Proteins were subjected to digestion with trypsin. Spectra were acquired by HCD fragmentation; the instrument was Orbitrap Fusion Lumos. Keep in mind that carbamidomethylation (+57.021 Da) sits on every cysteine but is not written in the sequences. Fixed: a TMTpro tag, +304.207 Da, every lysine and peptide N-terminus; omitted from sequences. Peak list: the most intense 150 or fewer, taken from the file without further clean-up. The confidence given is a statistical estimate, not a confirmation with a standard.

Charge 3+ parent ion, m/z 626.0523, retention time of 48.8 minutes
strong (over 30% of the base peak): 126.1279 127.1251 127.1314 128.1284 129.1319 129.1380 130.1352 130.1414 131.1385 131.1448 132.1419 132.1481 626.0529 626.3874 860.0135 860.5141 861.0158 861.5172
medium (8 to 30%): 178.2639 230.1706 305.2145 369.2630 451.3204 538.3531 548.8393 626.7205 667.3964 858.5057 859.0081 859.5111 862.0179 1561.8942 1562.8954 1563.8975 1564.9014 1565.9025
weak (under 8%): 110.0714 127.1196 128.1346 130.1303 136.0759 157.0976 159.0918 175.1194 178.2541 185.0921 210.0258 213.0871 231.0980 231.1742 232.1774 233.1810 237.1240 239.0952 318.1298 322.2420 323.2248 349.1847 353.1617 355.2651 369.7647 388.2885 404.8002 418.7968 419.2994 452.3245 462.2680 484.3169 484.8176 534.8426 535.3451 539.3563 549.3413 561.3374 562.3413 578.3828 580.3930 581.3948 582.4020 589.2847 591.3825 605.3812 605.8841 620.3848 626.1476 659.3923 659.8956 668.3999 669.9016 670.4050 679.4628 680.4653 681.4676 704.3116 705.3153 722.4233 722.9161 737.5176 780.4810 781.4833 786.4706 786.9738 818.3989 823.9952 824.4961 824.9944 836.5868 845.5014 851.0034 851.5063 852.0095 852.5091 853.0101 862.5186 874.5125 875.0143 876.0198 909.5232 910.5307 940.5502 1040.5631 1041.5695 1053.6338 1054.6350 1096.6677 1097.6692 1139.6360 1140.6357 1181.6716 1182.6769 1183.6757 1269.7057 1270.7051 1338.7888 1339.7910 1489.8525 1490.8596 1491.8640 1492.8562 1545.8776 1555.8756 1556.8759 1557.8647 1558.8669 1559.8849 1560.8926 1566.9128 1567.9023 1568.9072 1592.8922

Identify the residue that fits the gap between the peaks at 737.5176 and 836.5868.
Here the gap is 99.0692, a match for valine (V) with its residue mass of 99.0684.

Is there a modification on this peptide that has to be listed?
Modifications to report: none.

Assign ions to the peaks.
126.1279 reporter, 127.1196 reporter, 127.1251 reporter, 127.1314 reporter, 128.1284 reporter, 128.1346 reporter, 129.1319 reporter, 129.1380 reporter, 130.1303 reporter, 130.1352 reporter, 130.1414 reporter, 131.1385 reporter, 131.1448 reporter, 132.1419 reporter, 132.1481 reporter, 305.2145 intact tag, 369.2630 b1++, 369.7647 b1++ M+1, 418.7968 b2++, 419.2994 b2++ M+1, 451.3204 y1, 452.3245 y1 M+1, 484.3169 b3++, 484.8176 b3++ M+1, 538.3531 y2, 539.3563 y2 M+1, 548.8393 b4++, 549.3413 b4++ M+1, 605.3812 b5++, 605.8841 b5++ M+1, 626.0529 precursor+++, 626.3874 precursor+++ M+1, 626.7205 precursor+++ M+2, 667.3964 y3, 668.3999 y3 M+1, 669.9016 b6++, 670.4050 b6++ M+1, 737.5176 b1, 780.4810 y4, 781.4833 y4 M+1, 836.5868 b2, 909.5232 y5, 910.5307 y5 M+1, 1040.5631 y6, 1041.5695 y6 M+1, 1096.6677 b4, 1097.6692 b4 M+1, 1139.6360 y7, 1140.6357 y7 M+1, 1338.7888 b6, 1339.7910 b6 M+1

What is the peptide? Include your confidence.
KVMELESK
Chance of being right: 99%

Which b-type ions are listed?
b1, b2, b3, b4, b5 and b6.

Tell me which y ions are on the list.
y1, y2, y3, y4, y5, y6 and y7.